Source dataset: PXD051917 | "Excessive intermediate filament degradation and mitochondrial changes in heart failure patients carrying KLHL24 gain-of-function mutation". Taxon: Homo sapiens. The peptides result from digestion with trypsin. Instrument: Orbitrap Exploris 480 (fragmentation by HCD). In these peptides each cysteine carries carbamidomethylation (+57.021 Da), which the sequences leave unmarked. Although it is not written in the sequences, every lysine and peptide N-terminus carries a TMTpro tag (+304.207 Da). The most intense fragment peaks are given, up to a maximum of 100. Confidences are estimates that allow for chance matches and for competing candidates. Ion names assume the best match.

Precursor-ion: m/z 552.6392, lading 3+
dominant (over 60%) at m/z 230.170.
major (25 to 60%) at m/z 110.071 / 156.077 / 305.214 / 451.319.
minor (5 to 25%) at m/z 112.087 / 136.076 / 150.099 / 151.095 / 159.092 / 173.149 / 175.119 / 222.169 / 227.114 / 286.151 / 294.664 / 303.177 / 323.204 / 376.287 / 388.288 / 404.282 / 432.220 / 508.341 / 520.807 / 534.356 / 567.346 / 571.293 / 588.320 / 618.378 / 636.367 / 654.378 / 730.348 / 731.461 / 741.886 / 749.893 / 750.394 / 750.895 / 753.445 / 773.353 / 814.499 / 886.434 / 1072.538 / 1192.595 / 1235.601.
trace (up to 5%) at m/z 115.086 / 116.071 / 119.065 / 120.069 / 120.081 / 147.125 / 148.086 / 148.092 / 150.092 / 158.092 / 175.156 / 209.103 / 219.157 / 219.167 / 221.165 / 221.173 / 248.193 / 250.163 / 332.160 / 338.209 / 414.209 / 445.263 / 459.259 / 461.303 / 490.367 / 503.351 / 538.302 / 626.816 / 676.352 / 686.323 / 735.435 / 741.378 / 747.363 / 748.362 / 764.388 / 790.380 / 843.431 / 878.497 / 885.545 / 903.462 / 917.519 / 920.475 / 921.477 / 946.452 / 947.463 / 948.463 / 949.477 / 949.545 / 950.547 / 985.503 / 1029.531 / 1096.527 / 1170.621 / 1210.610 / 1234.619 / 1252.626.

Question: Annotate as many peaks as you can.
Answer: 175.119 (y1 +R) | 303.177 (y2 +Q) | 432.220 (y3 +E) | 588.320 (y4 +R) | 294.664 (y4(2+)) | 790.380 (y6 +SD) | 903.462 (y7 +L) | 1252.626 (y10 +YSV) | 626.816 (y10(2+)) | 404.282 (b1 +V) | 567.346 (b2 +Y) | 654.378 (b3 +S) | 753.445 (b4 +V) | 158.092 (y1-NH3) | 286.151 (y2-NH3) | 414.209 (y3-H2O) | 571.293 (y4-NH3) | 686.323 (y5-NH3) | 773.353 (y6-NH3) | 886.434 (y7-NH3) | 985.503 (y8-NH3) | 1072.538 (y9-NH3) | 1234.619 (y10-H2O) | 1235.601 (y10-NH3) | 636.367 (b3-H2O) | 735.435 (b4-H2O) | 376.287 (a1) | 112.087 (immonium R-NH3) | 136.076 (immonium Y) | 305.214 (cleaved tag)

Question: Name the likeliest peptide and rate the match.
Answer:
#1 VYSVLSDREQR [99%]

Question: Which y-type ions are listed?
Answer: y1, y2, y3, y4, y6, y7 and y10.

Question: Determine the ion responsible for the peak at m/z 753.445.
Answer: The peak at m/z 753.445 comes from b4, that is, the first 4 residues (VYSV), charge 1+.